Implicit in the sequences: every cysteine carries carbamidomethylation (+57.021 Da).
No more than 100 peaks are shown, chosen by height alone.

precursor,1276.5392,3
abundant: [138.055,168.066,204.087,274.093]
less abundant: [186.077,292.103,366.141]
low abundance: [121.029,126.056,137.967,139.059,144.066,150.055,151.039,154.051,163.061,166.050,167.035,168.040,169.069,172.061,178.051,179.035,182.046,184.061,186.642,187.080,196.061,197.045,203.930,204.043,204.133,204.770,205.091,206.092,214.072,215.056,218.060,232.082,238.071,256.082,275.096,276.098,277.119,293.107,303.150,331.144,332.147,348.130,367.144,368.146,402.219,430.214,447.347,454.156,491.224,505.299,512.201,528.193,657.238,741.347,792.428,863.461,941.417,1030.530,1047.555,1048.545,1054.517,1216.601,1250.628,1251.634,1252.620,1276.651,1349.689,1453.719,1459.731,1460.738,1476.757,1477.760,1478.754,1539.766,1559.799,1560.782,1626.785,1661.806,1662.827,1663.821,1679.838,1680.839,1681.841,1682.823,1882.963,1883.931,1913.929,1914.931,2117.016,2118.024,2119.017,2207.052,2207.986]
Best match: CGLVPVLAENYNK plus an N-glycan near 2351 Da; its composition is open
Assignment confidence: 90%
Peak annotations:
| m/z | ion |
|---|---|
| 138.055 | HexNAc fragment oxonium |
| 139.059 | HexNAc fragment oxonium 13C |
| 144.066 | HexNAc fragment oxonium |
| 168.066 | HexNAc-2H2O oxonium |
| 169.069 | HexNAc-2H2O oxonium 13C |
| 186.077 | HexNAc-H2O oxonium |
| 187.080 | HexNAc-H2O oxonium 13C |
| 204.087 | HexNAc oxonium |
| 205.091 | HexNAc oxonium 13C |
| 206.092 | HexNAc oxonium 13C2 |
| 218.060 | b2 |
| 274.093 | NeuAc-H2O oxonium |
| 275.096 | NeuAc-H2O oxonium 13C |
| 276.098 | NeuAc-H2O oxonium 13C2 |
| 292.103 | NeuAc oxonium |
| 293.107 | NeuAc oxonium 13C |
| 331.144 | b3 |
| 332.147 | b3 13C |
| 366.141 | HexHexNAc oxonium |
| 367.144 | HexHexNAc oxonium 13C |
| 368.146 | HexHexNAc oxonium 13C2 |
| 402.219 | a4 |
| 430.214 | b4 |
| 528.193 | Hex2HexNAc oxonium |
| 657.238 | HexHexNAcNeuAc oxonium |
| 792.428 | b8-18 |
| 1030.530 | y9-17 |
| 1047.555 | y9 |
| 1476.757 | Y0 |
| 1477.760 | Y0 13C |
| 1478.754 | Y0 13C2 |
| 1679.838 | Y1 |
| 1680.839 | Y1 13C |
| 1681.841 | Y1 13C2 |

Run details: Organism of origin: Homo sapiens. Conditions of this sample: material: serum; clinical group: HLA-conferred type 1 diabetes risk. Protease for the digest: trypsin. The instrument was Q Exactive HF, and the fragmentation method was HCD.